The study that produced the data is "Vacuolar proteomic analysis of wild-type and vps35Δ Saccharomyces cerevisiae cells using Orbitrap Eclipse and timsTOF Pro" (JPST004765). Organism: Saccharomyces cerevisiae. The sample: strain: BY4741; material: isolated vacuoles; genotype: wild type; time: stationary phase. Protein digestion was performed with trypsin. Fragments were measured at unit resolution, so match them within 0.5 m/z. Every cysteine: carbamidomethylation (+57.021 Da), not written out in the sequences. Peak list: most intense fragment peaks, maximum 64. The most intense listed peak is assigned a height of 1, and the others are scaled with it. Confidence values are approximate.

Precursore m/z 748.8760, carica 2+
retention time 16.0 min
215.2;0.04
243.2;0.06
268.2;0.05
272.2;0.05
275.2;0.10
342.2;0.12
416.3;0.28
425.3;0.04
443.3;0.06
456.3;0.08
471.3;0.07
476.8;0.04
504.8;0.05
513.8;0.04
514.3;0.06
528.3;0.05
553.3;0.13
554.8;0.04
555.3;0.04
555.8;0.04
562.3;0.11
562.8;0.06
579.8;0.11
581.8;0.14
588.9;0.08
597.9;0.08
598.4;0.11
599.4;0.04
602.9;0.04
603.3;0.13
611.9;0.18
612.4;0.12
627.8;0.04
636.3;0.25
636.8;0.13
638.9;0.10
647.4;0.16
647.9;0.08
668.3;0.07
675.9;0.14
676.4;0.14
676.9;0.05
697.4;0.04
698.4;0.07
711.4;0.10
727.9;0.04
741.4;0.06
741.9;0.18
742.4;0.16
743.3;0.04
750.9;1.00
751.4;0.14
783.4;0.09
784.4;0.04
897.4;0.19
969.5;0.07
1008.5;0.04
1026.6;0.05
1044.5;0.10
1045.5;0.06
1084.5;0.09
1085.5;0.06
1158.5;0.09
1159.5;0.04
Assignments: 215.2 (a2), 243.2 (b2), 275.2 (y4), 425.3 (b4-H2O), 443.3 (b4), 471.3 (y6), 528.3 (y7), 562.3 (b11^2 or y13-H2O^2), 611.9 (b12^2), 627.8 (y14^2), 647.4 (b6), 711.4 (b15^2), 969.5 (b9), 1008.5 (b10-H2O), 1026.6 (b10)
Putative peptide: EILSGFHNAGPVAGAG
Confidence: 0.99
Mods: none; Theoretical neutral mass: 1495.7419 Da; Explained intensity: 18%; Backbone bonds with an ion: 7 of 15; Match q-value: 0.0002; Protein: Large ribosomal subunit protein P1B (RPP1B, P10622); Taxon: Saccharomyces cerevisiae; Peptide ends: one end was not made by the enzyme; Residues the ladder does not order: E1-I2, L3-S4, G5-F6, H7-A9, P11-V12, A13-A15